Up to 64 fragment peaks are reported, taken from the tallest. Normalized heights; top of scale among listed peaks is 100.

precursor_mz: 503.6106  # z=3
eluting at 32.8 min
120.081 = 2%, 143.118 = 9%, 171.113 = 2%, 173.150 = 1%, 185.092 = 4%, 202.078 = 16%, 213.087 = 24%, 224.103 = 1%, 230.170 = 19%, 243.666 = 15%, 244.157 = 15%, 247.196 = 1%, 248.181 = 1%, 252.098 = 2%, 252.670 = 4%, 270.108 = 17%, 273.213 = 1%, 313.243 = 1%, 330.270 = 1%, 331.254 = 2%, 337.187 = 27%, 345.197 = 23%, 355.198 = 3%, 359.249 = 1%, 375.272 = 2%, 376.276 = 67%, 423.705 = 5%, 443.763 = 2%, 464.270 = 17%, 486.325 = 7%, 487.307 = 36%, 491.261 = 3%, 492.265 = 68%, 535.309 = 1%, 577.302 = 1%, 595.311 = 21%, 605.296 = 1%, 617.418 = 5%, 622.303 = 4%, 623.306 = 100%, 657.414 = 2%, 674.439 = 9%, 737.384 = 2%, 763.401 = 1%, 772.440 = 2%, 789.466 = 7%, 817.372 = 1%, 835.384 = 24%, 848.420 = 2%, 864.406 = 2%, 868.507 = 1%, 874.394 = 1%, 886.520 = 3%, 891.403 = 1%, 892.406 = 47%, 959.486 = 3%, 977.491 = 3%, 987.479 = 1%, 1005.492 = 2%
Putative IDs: {"[+229.1629]-DFMPDGLQK[+229.1629]": 0.99}
Monoisotopic mass: 1507.8110 Da; Precursor mass error: -0.7 ppm; Cleavages seen: 8 of 8; Neutral mass: 1507.810 Da
Explained peaks: imm(F) 120.081, internal GL-CO 143.118, internal GL 171.113, internal PD-CO 185.092, internal PD 213.087, whole tag 230.170, y2-NH3^2 244.157, y2^2 252.670, internal PDG 270.108, b1 345.197, y1-NH3 359.249, y1 376.276, y6^2 443.763, a2 464.270, y2-H2O 486.325, y2-NH3 487.307, b2 492.265, a3 595.311, b3-H2O 605.296, y3 617.418, b3 623.306, y4-NH3 657.414, y4 674.439, y5-NH3 772.440, y5 789.466, b5-H2O 817.372, b5 835.384, a6 864.406, y6-H2O 868.507, b6-H2O 874.394, y6 886.520, b6 892.406, a7 977.491, b7-H2O 987.479, b7 1005.492

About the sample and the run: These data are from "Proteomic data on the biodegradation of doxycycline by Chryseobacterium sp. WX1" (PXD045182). organism=Chryseobacterium sp. P567. Protease: trypsin. Fragment spectra were generated by HCD and measured on Orbitrap Exploris 480.